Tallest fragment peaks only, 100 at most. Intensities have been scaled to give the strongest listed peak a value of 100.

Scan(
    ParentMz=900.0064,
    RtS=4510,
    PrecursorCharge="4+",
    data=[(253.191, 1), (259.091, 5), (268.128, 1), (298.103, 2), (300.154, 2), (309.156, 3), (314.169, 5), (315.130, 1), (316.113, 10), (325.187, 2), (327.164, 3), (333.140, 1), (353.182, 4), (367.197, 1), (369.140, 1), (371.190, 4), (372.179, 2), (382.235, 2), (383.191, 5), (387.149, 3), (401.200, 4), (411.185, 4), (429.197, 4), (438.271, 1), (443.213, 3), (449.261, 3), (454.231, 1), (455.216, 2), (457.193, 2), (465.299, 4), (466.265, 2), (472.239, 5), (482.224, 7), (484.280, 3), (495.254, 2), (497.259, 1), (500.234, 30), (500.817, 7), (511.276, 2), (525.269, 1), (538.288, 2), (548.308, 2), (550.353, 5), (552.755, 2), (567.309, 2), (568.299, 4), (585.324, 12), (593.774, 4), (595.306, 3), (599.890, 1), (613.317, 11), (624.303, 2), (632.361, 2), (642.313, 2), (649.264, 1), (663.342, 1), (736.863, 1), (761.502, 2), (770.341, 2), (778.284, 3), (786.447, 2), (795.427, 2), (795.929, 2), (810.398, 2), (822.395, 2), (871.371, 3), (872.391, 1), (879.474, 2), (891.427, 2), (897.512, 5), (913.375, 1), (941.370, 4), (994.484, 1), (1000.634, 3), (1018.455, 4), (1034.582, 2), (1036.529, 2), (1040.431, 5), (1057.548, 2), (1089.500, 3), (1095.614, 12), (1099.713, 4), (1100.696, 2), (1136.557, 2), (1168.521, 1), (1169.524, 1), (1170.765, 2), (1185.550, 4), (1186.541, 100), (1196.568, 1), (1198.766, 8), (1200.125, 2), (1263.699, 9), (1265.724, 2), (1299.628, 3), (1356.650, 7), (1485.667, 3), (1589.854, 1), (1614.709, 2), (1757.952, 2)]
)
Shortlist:
* ILRPAPLPAAVVPSTPTSAPAPTQPAPTPTSGPIGLR: good
Elemental formula: C163H270N44O47; Monoisotopic mass: 3596.0090 Da; Precursor mass error: -3.5 ppm; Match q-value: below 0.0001; Protein: Uncharacterized protein C15orf39 (C15orf39, Q6ZRI6); Observed mass: 3595.996 Da; Residues whose order the peaks leave open: I1-L7, P8-A9, P13-T15, P16-A19, P20-A21, P22-Q24, P25-A26, P27-T28, P29-R37
Fragment ions: 449.261: y9²⁺, 465.299: b9²⁺, 500.817: b10²⁺, 548.308: y11²⁺, 550.353: b11²⁺, 599.890: b12²⁺, 632.361: y13²⁺, 761.502: b7, 795.427: y16²⁺, 795.929: y16²⁺ iso1, 879.474: y18²⁺, 897.512: y9, 1000.634: b10, 1057.548: y22²⁺, 1095.614: y11, 1099.713: b11, 1170.765: a12, 1198.766: b12, 1200.125: y25²⁺, 1263.699: y13, 1589.854: y16, 1757.952: y18
Probably co-isolated: AIEEGIPAFTCEEYVK (2+, m/z 899.93): 314.169: b3, 443.213: b4, 500.234: b5, 538.288: y4, 613.317: b6, 770.341: y6, 1018.455: y8, 1186.541: y10, 1299.628: y11, 1356.650: y12

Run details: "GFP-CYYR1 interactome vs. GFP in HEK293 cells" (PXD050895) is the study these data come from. The biological source of the sample is Homo sapiens. GFP-Trap pull-down from transfected HEK293 lysates, on-bead trypsin/LysC digestion, C18 StageTip desalting; nanoLC (50 cm C18, 91 min gradient) on Q Exactive HF-X, data-dependent top-20 HCD, label-free quantification. Protease: trypsin. Spectra were recorded on Q Exactive HF-X using HCD fragmentation.